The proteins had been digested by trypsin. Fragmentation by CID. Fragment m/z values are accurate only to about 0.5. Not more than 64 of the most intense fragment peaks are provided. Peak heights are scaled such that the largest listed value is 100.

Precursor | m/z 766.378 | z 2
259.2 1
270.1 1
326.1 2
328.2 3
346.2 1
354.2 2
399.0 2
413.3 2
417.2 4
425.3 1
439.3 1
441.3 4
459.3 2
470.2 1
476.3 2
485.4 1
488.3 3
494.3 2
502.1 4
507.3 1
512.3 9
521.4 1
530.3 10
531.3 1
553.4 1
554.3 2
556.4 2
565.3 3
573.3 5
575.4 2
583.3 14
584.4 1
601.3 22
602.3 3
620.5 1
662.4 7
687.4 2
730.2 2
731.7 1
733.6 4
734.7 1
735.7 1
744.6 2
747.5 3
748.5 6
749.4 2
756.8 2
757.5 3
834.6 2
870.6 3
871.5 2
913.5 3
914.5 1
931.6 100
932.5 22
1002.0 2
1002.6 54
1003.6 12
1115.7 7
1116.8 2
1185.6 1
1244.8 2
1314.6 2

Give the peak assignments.
* 575.4 = y5
* 662.4 = y6
* 733.6 = y7
* 931.6 = y9
* 1002.6 = y10
* 1115.7 = y11
* 417.2 = b4
* 530.3 = b5
* 601.3 = b6
* 870.6 = b9
* 913.5 = y9-H2O
* 512.3 = b5-H2O
* 583.3 = b6-H2O
* 573.3 = a6
* 757.5 = parent-H2O^2
* 531.3 = b5+i
* 584.4 = b6-H2O+i
* 602.3 = b6+i
* 734.7 = y7+i
* 871.5 = b9+i
* 932.5 = y9+i
* 1003.6 = y10+i
* 1116.8 = y11+i

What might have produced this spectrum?
* ASEEIAPTASVEEAK - confident

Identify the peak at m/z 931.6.
The peak at m/z 931.6 is the ion y9, which here means the last 9 residues (PTASVEEAK), charge 1+.

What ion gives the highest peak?
The signal at m/z 931.6 corresponds to y9, namely the last 9 residues (PTASVEEAK), charge 1+.